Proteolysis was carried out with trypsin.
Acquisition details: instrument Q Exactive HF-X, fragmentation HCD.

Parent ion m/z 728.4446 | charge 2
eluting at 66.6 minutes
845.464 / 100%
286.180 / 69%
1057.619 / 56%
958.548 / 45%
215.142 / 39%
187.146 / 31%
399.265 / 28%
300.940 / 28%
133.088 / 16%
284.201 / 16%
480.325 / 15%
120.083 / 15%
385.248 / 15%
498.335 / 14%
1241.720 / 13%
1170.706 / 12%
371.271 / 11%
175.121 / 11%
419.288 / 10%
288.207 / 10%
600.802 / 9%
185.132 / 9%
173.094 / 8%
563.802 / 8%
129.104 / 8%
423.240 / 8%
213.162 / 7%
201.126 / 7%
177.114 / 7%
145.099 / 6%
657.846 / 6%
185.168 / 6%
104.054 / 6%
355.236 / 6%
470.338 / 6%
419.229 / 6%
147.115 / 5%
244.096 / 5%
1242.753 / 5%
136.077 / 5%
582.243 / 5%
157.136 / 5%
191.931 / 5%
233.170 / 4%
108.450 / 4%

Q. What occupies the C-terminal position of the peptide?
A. Arginine, written R.

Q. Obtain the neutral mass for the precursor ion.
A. Subtract 1.00728 from the m/z and multiply the result by 2: 1454.875 Da.

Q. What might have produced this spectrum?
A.
* TLAIVLPSLMEIR - confident

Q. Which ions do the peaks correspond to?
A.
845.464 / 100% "y7"
286.180 / 69% "b3"
1057.619 / 56% "y9"
958.548 / 45% "y8"
215.142 / 39% "b2"
187.146 / 31% "a2"
399.265 / 28% "b4"
300.940 / 28% "?"
133.088 / 16% "?"
284.201 / 16% "int. AIV"
480.325 / 15% "b5-H2O"
120.083 / 15% "?"
385.248 / 15% "?"
498.335 / 14% "b5"
1241.720 / 13% "?"
1170.706 / 12% "y10"
371.271 / 11% "a4"
175.121 / 11% "y1"
419.288 / 10% "?"
288.207 / 10% "y2"
600.802 / 9% "?"
185.132 / 9% "int. LA"
173.094 / 8% "?"
563.802 / 8% "?"
129.104 / 8% "?"
423.240 / 8% "y7^2+"
213.162 / 7% "int. IV"
201.126 / 7% "int. SL"
177.114 / 7% "?"
145.099 / 6% "?"
657.846 / 6% "?"
185.168 / 6% "int. IV-CO"
104.054 / 6% "imm M"
355.236 / 6% "?"
470.338 / 6% "a5"
419.229 / 6% "?"
147.115 / 5% "?"
244.096 / 5% "?"
1242.753 / 5% "?"
136.077 / 5% "?"
582.243 / 5% "?"
157.136 / 5% "int. LA-CO"
191.931 / 5% "?"
233.170 / 4% "?"
108.450 / 4% "?"

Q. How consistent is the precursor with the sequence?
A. Computed m/z 728.4338, giving +14.8 ppm error.

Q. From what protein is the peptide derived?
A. Iron-containing alcohol dehydrogenase (MX635_11905, A0AAW8RG74, Carnobacterium divergens), residues 290 to 302; number of other genes with the same peptide: 1.